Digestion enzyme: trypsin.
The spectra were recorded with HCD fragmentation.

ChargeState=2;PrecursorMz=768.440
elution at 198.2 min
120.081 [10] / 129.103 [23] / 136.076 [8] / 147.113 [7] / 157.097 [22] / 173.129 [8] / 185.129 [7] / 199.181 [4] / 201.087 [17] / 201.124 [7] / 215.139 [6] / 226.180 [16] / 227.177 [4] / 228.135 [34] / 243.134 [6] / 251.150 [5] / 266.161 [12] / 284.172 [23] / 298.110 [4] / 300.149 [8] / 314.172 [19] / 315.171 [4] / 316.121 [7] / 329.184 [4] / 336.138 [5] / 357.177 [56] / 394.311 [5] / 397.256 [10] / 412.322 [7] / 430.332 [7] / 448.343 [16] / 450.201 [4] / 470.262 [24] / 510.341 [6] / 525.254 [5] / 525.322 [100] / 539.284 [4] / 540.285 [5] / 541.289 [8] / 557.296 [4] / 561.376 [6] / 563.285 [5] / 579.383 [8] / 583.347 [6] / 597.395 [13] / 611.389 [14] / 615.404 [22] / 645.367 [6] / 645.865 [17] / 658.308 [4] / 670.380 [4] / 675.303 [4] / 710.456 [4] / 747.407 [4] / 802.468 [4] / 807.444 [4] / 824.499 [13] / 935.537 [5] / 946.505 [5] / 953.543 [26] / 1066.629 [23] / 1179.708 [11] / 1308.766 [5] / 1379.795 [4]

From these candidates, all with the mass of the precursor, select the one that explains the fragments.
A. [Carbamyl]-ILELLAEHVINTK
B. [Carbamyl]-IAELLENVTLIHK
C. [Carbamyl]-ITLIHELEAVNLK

Choose B, [Carbamyl]-IAELLENVTLIHK.

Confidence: secure, 99%
Marked peaks: 357.177 b3, 228.135 b2, 953.543 y8, 470.262 b4, 1066.629 y9, 284.172 y2, 129.103 a1, 157.097 b1, 314.172 internal-AEL, 201.087 internal-AE, 611.389 y5, 824.499 y7, 266.161 y2-H2O, 1179.708 y10, 397.256 y3, 173.129 internal-VT-CO, 147.113 y1, 201.124 internal-VT, 510.341 y4, 583.347 b5, 215.139 internal-TL, 243.134 internal-EL, 251.150 internal-IH, 935.537 y8-H2O, 1308.766 y11, 710.456 y6, 329.184 a3, 199.181 internal-LL-CO, 227.177 internal-LL, 1379.795 y12